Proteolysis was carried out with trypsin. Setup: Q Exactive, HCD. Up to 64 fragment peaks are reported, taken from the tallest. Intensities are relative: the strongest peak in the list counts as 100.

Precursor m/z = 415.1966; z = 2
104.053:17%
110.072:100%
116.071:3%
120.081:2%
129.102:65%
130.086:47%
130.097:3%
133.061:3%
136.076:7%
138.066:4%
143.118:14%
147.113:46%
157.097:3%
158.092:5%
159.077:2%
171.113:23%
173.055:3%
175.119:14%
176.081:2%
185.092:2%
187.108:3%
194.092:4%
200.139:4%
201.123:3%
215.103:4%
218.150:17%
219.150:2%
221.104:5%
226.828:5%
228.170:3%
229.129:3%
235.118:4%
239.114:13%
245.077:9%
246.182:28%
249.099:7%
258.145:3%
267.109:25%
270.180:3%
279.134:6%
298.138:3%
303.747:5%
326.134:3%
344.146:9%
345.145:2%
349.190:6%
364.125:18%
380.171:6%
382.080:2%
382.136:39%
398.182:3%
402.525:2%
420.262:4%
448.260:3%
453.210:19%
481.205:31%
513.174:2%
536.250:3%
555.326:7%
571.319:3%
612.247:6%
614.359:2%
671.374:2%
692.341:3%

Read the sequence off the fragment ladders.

Precursor m/z = 415.1966, charge = 2+, neutral mass = 828.379 Da.

y ions, from the C-terminus, starting at water plus a proton (19.018):
y1 147.113: +128.095 = K
y2 218.150: +71.037 = A
y3 349.190: +131.040 = M
y4 448.260: +99.070 = V
Gap between the last y ion and the whole peptide (MH+): 381.13 = a gap (residues unknown)

Start at 1.007 (a proton) and follow the b series from the N-terminus:
b2 267.109: +266.102 = maybe E + H; order not shown
b3 382.136: +115.027 = D
b4 481.205: +99.069 = V
b5 612.247: +131.042 = M
MH+ less water exceeds the last b ion by 199.13, corresponding to maybe A + K; order not shown

So far the sequence reads <266.102>DVMAK, with masses in place of the unread parts.

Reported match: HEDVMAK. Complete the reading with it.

The gap of 266.102 is HE, calculated 266.102.
Calculated mass 828.380 Da; observed 828.379 Da.

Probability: 99%
Peak labels: 104.05 (M immonium); 110.07 (H immonium); 129.10 (y1-H2O+); 130.09 (y1-NH3+); 147.11 (y1+); 187.11 (internal-DV-CO); 200.14 (y2-H2O+); 201.12 (y2-NH3+); 215.10 (internal-DV); 218.15 (y2+); 239.11 (a2+); 245.08 (internal-ED); 249.10 (b2-H2O+); 267.11 (b2+); 326.13 (internal-EDV-H2O); 344.15 (internal-EDV); 349.19 (y3+); 364.13 (b3-H2O+); 382.14 (b3+); 448.26 (y4+); 453.21 (a4+); 481.21 (b4+); 612.25 (b5+)